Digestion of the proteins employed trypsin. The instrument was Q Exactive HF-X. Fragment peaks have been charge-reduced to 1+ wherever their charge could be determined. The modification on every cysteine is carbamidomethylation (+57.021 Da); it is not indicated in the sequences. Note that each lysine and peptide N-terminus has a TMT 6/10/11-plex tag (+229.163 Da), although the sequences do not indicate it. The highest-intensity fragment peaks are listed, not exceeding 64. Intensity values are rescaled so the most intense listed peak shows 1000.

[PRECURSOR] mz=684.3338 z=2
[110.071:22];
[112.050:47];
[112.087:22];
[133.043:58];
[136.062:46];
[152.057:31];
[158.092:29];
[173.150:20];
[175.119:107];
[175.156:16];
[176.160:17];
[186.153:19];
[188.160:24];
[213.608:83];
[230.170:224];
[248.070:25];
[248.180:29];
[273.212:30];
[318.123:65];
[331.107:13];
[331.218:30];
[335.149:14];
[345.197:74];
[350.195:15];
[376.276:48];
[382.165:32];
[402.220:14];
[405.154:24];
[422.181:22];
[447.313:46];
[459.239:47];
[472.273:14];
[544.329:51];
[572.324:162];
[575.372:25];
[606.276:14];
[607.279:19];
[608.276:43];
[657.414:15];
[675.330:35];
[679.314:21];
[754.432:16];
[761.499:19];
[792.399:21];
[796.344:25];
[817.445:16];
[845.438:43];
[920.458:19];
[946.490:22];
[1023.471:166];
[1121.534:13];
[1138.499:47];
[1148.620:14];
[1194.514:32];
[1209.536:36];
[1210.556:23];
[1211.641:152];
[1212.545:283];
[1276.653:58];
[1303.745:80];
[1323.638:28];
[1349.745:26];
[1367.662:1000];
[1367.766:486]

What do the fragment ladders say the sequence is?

For the precursor at m/z 684.3338 in charge state 2+, the neutral mass is 1366.653 Da.

In the y series, reading runs from the C-terminus and begins at water plus a proton (19.018):
y1 175.119: +156.101 = R
y2 335.149: +160.030 = C(+57.02)
y3 422.181: +87.032 = S
y? 796.344: +374.163 = a stretch that the mass alone does not identify
y? 1023.471: +227.127 = a mass that would fit A + R, or L/I + N, or Q + V
Step from the last y ion to MH+: 344.19 = D with the terminal +229.16

b series | from N-terminus | start H+ (1.007):
b1 345.197: +344.190 = D with the terminal +229.16
b2 402.220: +57.023 = G
b3 459.239: +57.019 = G
b4 572.324: +113.085 = L/I
b6 845.438: +273.114 = a mass that would fit C(+57.02) + L/I, or S + W
b7 946.490: +101.052 = T
Between the last b ion and the whole peptide (MH+ - H2O): 403.16 = a stretch that the mass alone does not identify

Putting the steps together: DGGL[273.114 Da]TSCR. This is not a full sequence. Mass does not tell L from I, so L stands for either.

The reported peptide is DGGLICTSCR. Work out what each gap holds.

The gap of 273.114 is IC[Carbamidomethyl], calculated 273.115.
Total: 1366.654 Da calculated, 1366.653 Da from the precursor.

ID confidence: 99%
Interpreted peaks: 1367.662 = p; 230.170 = cleaved tag; 1023.471 = y9; 572.324 = b4; 175.119 = y1; 345.197 = b1; 318.123 = y2-NH3; 133.043 = imm. C(cam); 544.329 = a4; 459.239 = b3; 845.438 = b6; 675.330 = p-H2O++; 158.092 = y1-NH3; 796.344 = y6; 405.154 = y3-NH3; 112.087 = imm. R-NH3; 422.181 = y3; 946.490 = b7; 817.445 = a6; 335.149 = y2; 402.220 = b2